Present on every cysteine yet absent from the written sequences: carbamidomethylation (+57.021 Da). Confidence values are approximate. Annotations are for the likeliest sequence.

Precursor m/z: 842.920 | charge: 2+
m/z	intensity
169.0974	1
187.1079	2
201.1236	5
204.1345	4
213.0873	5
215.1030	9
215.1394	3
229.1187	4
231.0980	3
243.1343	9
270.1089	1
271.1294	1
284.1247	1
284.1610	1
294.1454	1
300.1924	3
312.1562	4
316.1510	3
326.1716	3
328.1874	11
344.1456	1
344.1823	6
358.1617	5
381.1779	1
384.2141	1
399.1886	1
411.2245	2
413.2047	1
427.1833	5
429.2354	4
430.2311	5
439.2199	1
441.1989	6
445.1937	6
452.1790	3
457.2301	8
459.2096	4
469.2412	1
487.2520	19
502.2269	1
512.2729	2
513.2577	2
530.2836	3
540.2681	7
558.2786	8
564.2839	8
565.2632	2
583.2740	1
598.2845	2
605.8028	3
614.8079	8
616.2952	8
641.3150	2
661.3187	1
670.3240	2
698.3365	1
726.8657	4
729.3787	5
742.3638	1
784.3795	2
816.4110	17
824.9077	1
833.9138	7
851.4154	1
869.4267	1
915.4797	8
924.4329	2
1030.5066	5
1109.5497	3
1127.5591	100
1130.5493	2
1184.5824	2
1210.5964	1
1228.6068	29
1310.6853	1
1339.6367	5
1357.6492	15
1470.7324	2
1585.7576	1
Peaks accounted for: 204.1345 y2 | 430.2311 y4 | 487.2520 y5 | 616.2952 y6 | 729.3787 y7 | 816.4110 y8 | 915.4797 y9 | 1030.5066 y10 | 1127.5591 y11 | 564.2839 y11 2+ | 1228.6068 y12 | 614.8079 y12 2+ | 1357.6492 y13 | 1470.7324 y14 | 1585.7576 y15 | 215.1030 b2 | 328.1874 b3 | 457.2301 b4 | 558.2786 b5 | 869.4267 b8 | 316.1510 y3-NH3 | 413.2047 y4-NH3 | 469.2412 y5-H2O | 598.2845 y6-H2O | 1109.5497 y11-H2O | 1210.5964 y12-H2O | 605.8028 y12-H2O 2+ | 1339.6367 y13-H2O | 670.3240 y13-H2O 2+ | 726.8657 y14-H2O 2+ | 784.3795 y15-H2O 2+ | 439.2199 b4-H2O | 540.2681 b5-H2O | 851.4154 b8-H2O | 187.1079 a2 | 300.1924 a3 | 429.2354 a4 | 530.2836 a5 | 833.9138 precursor-H2O 2+ | 201.1236 int SL | 213.0873 int PD | 215.1394 int IE-CO | 229.1187 int DI | 231.0980 int ET | 243.1343 int IE | 284.1247 int EGP | 312.1562 int PDV | 326.1716 int IET-H2O | 344.1823 int IET | 358.1617 int DIE | 399.1886 int PDVS | 459.2096 int DIET | 512.2729 int PDVSL | 641.3150 int PDVSLE
Ranking: {"VDIETPDVSLEGPEGK": "confident, 99%"}
Modifications: none | Molecular formula: C72H117N17O29 | Calculated monoisotopic mass: 1683.8203 Da | Bond coverage: 13 of 15 | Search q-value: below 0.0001

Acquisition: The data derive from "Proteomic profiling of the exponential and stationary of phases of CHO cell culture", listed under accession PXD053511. Material from Cricetulus griseus was analysed. Cleavage enzyme: trypsin. Spectra were recorded on Orbitrap Eclipse using HCD fragmentation.